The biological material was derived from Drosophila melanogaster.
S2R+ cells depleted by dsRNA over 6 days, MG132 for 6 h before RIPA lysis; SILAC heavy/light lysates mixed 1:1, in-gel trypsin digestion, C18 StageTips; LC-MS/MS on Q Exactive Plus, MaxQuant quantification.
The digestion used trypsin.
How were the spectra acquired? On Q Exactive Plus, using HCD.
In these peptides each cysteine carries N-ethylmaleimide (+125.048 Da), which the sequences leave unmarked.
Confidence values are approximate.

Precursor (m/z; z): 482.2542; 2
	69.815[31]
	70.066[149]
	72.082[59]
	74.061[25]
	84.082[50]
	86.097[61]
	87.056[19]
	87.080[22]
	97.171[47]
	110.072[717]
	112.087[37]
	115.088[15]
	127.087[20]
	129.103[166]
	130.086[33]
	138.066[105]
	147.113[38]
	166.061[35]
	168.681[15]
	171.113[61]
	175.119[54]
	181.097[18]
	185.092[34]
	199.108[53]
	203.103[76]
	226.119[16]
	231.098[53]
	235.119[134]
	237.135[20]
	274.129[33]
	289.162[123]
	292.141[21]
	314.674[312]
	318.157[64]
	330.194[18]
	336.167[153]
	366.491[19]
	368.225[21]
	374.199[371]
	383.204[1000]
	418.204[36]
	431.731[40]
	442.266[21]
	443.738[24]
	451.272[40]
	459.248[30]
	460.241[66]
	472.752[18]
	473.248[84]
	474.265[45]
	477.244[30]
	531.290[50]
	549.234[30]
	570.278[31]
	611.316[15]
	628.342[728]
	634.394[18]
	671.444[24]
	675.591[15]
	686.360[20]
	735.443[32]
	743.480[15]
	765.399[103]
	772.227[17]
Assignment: TPHPIENR
Chance of being right: 0.99
Elemental formula: C41H66N14O13 | Calculated monoisotopic mass: 962.4934 Da | Precursor mass error: +0.5 ppm | Explained intensity: 76% | Backbone bonds with an ion: 7 of 7 | Precursor neutral mass: 962.494 Da
Matched peaks:
70.066	imm P
74.061	a1
86.097	imm L/I
87.056	imm N
110.072	imm H
112.087	imm R-17
171.113	a2
175.119	y1
181.097	b2-18
199.108	b2
235.119	internal PH
289.162	y2
314.674	y5^2
318.157	b3-18
336.167	b3
374.199	y6-18^2
383.204	y6^2
418.204	y3
431.731	y7^2
473.248	precursor-18^2
477.244	internal HPIE
531.290	y4
611.316	y5-17
628.342	y5
765.399	y6